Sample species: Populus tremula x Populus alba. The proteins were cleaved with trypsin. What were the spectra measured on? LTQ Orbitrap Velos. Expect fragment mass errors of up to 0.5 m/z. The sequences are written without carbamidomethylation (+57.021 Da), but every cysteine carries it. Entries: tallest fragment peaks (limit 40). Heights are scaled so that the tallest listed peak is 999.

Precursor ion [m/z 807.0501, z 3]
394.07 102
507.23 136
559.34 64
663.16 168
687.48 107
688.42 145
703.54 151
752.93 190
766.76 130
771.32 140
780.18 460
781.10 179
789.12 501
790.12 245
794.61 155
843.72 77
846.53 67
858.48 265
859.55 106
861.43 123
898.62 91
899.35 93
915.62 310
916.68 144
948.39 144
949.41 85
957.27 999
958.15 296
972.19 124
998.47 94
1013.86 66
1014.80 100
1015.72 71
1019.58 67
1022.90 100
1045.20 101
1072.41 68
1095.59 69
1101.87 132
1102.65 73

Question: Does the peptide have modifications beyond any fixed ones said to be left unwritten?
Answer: Yes. Modification list: oxidation on M11.

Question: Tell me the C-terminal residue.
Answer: K, that is, lysine.

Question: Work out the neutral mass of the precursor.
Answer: The expression (m/z − 1.00728) × 3 evaluates to 2418.128 Da.

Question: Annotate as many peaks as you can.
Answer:
559.34  y_5
688.42  y_6
858.48  y_8
915.62  y_9
663.16  y_12^2
780.18  y_14^2
957.27  y_17^2
1013.86  y_18^2
394.07  b_3
507.23  b_4
861.43  b_7
948.39  b_8
1095.59  b_9
703.54  b_11^2
752.93  b_12^2
1045.20  b_18^2
859.55  y_8 iso1
916.68  y_9 iso1
949.41  b_8 iso1

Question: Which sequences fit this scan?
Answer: YDDLPEQSFYM[+15.9949]VGGIEEVIAK 0.99